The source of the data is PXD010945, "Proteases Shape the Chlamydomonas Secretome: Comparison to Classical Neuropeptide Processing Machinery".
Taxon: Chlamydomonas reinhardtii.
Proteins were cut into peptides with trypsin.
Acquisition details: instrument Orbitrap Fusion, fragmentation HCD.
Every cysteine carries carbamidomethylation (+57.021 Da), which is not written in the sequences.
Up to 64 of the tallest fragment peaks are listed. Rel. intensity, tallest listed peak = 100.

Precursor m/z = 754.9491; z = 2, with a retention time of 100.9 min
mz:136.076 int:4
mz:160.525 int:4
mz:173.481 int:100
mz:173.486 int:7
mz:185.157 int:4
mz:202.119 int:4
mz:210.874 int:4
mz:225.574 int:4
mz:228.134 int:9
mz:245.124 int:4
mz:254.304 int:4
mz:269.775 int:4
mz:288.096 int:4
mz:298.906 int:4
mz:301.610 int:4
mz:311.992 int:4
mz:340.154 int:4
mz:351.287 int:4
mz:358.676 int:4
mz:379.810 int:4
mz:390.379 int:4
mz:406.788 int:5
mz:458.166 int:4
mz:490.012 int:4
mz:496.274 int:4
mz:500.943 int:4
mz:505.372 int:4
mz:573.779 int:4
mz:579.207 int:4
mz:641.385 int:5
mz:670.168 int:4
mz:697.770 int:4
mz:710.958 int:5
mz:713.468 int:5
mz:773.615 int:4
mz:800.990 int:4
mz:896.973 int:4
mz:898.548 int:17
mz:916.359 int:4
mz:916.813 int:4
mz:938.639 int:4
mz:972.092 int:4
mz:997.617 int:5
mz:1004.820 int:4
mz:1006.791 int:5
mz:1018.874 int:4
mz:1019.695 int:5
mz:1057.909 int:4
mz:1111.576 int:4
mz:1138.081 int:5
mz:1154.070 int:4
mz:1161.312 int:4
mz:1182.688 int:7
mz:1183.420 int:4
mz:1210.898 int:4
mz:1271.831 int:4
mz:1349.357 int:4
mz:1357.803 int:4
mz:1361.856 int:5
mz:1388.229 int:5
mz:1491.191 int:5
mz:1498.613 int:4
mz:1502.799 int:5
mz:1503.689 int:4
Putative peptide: LNVGGAVGQGVLAVVR
Reliability: 90%
Alternative assignments: none in contention
Precursor error: +0.1 ppm
Share of listed intensity explained: 13%
Bonds covered: 5 of 15
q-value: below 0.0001
Precursor neutral mass: 1507.884 Da
Marked peaks:
mz:136.076 int:4 <?>
mz:160.525 int:4 <?>
mz:173.481 int:100 <?>
mz:173.486 int:7 <?>
mz:185.157 int:4 <?>
mz:202.119 int:4 <?>
mz:210.874 int:4 <?>
mz:225.574 int:4 <?>
mz:228.134 int:9 <b2>
mz:245.124 int:4 <?>
mz:254.304 int:4 <?>
mz:269.775 int:4 <?>
mz:288.096 int:4 <?>
mz:298.906 int:4 <?>
mz:301.610 int:4 <?>
mz:311.992 int:4 <?>
mz:340.154 int:4 <?>
mz:351.287 int:4 <?>
mz:358.676 int:4 <?>
mz:379.810 int:4 <?>
mz:390.379 int:4 <?>
mz:406.788 int:5 <?>
mz:458.166 int:4 <?>
mz:490.012 int:4 <?>
mz:496.274 int:4 <?>
mz:500.943 int:4 <?>
mz:505.372 int:4 <?>
mz:573.779 int:4 <?>
mz:579.207 int:4 <?>
mz:641.385 int:5 <y14(2+)>
mz:670.168 int:4 <?>
mz:697.770 int:4 <?>
mz:710.958 int:5 <?>
mz:713.468 int:5 <y7>
mz:773.615 int:4 <?>
mz:800.990 int:4 <?>
mz:896.973 int:4 <?>
mz:898.548 int:17 <y9>
mz:916.359 int:4 <?>
mz:916.813 int:4 <?>
mz:938.639 int:4 <?>
mz:972.092 int:4 <?>
mz:997.617 int:5 <y10>
mz:1004.820 int:4 <?>
mz:1006.791 int:5 <?>
mz:1018.874 int:4 <?>
mz:1019.695 int:5 <?>
mz:1057.909 int:4 <?>
mz:1111.576 int:4 <?>
mz:1138.081 int:5 <?>
mz:1154.070 int:4 <?>
mz:1161.312 int:4 <?>
mz:1182.688 int:7 <y13>
mz:1183.420 int:4 <?>
mz:1210.898 int:4 <?>
mz:1271.831 int:4 <?>
mz:1349.357 int:4 <?>
mz:1357.803 int:4 <?>
mz:1361.856 int:5 <?>
mz:1388.229 int:5 <?>
mz:1491.191 int:5 <?>
mz:1498.613 int:4 <?>
mz:1502.799 int:5 <?>
mz:1503.689 int:4 <?>